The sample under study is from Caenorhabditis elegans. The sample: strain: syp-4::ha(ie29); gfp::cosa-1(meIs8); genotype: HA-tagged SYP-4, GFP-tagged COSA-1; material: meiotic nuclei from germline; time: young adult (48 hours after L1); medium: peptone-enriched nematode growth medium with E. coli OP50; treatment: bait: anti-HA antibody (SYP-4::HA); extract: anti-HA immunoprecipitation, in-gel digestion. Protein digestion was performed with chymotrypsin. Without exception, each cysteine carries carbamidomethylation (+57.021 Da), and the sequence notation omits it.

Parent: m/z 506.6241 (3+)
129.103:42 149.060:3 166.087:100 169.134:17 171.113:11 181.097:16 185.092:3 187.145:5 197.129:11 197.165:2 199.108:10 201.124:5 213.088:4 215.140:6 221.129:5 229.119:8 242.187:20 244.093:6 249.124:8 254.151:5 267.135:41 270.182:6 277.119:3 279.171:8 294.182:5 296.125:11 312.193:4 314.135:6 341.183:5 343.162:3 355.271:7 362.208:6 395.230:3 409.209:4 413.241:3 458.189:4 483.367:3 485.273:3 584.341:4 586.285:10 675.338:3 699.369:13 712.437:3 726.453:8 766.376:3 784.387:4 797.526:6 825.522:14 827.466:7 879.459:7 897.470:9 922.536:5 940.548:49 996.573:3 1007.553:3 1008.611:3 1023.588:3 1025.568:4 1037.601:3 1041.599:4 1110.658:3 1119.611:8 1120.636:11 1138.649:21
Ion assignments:
* 166.087 = y1
* 267.135 = y2
* 242.187 = b2
* 355.271 = b3
* 483.367 = b4
* 726.453 = b6
* 825.522 = b7
* 940.548 = b8
* 1037.601 = b9
* 1138.649 = b10
* 249.124 = y2-18
* 362.208 = y3-18
* 675.338 = y6-18
* 169.134 = b3-18^2
* 922.536 = b8-18
* 1120.636 = b10-18
* 797.526 = a7
* 1110.658 = a10
* 171.113 = PT-28 internal
* 181.097 = PT-18 internal
* 185.092 = DP-28 internal
* 187.145 = TL-28 internal
* 197.129 = TL-18 internal
* 199.108 = PT internal
* 201.124 = EV-28 internal
* 213.088 = DP internal
* 215.140 = TL internal
* 229.119 = EV internal
* 244.093 = NE internal
* 294.182 = PTL-18 internal
* 296.125 = DPT-18 internal
* 312.193 = PTL internal
* 314.135 = DPT internal
* 343.162 = NEV internal
* 413.241 = PTLT internal
* 458.189 = NEVD internal
* 485.273 = IKNE internal
Sequences that fit:
- IKIKNEVDPTLTF (99%)
Modifications: none
Formula: C70H116N16O21
Monoisotopic mass: 1516.8501 Da
Error: +0.2 ppm
Intensity explained: 72%
Bond coverage: 10 of 12
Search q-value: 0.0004
Protein: Succinate dehydrogenase [ubiquinone] iron-sulfur subunit, mitochondrial (sdhb-1, Q09545)
Taxon: Caenorhabditis elegans
Measured neutral mass: 1516.850 Da
Stretches of unproven order: I1-K2, N5-E6